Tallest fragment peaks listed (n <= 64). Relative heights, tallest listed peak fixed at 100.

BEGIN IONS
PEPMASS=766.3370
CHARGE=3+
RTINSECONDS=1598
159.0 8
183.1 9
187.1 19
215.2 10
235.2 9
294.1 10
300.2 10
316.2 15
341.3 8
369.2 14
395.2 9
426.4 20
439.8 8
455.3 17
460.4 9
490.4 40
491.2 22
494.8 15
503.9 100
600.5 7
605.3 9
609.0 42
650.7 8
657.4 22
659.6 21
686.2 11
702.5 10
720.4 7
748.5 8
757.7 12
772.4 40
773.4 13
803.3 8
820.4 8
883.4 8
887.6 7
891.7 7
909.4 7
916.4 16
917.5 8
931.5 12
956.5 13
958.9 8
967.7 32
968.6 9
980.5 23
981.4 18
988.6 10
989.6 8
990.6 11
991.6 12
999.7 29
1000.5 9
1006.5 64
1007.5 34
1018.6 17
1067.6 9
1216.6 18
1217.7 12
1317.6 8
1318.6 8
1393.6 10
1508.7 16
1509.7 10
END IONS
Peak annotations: 294.1 is y2 +M(+15.99)K, 490.4 is y4 +PV, 605.3 is y5 +D, 720.4 is y6 +D, 883.4 is y7 +Y, 980.5 is y8 +P, 1067.6 is y9 +S, 891.7 is y15 2+, 999.7 is y17 2+ +SE, 187.1 is b2 +DA, 300.2 is b3 +I, 988.6 is b9, 494.8 is b9 2+, 1317.6 is b12 +NQS, 659.6 is b12 2+, 990.6 is y17-H2O 2+, 369.2 is b4-H2O, 159.0 is a2, 981.4 is y8 iso1, 1318.6 is b12 iso1
Candidate peptides: {"DAISESDRNNQSPYDDPVM(+15.99)K": 0.99}
Elemental formula: C93H145N27O39S; Calculated mass: 2295.9914 Da; Intensity explained: 28%; Backbone bonds with an ion: 11 of 19; Precursor neutral mass: 2295.989 Da; Order not fixed by the main ion series: D1-A2, S4-E5, S6-N9, N10-Q11, P17-V18, M19-K20

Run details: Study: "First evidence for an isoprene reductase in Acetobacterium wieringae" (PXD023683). Protease: trypsin. MS instrument: Orbitrap Fusion Lumos | fragmentation: HCD. Fragment masses are of low resolution, good to about 0.5 m/z.